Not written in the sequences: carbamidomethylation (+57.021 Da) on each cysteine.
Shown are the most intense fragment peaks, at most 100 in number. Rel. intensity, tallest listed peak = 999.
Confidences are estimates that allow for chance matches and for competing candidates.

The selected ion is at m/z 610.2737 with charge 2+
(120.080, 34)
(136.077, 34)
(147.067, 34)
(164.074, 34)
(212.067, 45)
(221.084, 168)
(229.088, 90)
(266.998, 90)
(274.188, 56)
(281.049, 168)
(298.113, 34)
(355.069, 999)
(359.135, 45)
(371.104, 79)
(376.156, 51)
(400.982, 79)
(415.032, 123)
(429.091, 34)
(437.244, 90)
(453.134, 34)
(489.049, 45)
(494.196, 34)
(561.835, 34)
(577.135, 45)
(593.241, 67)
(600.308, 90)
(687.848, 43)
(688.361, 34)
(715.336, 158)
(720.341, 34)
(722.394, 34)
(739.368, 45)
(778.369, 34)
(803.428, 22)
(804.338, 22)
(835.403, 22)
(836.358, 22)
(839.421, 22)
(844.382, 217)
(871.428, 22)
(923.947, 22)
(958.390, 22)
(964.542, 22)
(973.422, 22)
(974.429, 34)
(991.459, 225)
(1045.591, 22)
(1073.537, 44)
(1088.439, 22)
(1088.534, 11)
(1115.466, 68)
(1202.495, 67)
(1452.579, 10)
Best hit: NNFEDYYVR
ID confidence: 0.99
Mods: none
Chemical formula: C55H74N14O18
Calculated monoisotopic mass: 1218.5306 Da
Explained intensity: 30%
Cleavages seen: 6 of 8
Residues the ladder does not order: V8-R9
Explained peaks:
- y7, 991.46
- y6, 844.38
- y5, 715.34
- b2, 229.09
- y3, 437.24
- y4, 600.31
- y2, 274.19
- b3, 376.16
- b2-NH3, 212.07
- b3-NH3, 359.14
- imm(F), 120.08
- imm(Y), 136.08
- y7-NH3, 974.43
- y7-H2O, 973.42

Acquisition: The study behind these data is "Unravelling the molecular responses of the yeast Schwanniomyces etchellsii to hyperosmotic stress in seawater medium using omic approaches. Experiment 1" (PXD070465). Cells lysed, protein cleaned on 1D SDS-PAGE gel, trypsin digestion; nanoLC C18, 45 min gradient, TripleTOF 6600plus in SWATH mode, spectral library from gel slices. Sample conditions: organism: Schwanniomyces etchellsii; strain: CECT 11406; material: yeast cells. Proteolysis: trypsin. Instrument = TripleTOF 6600+.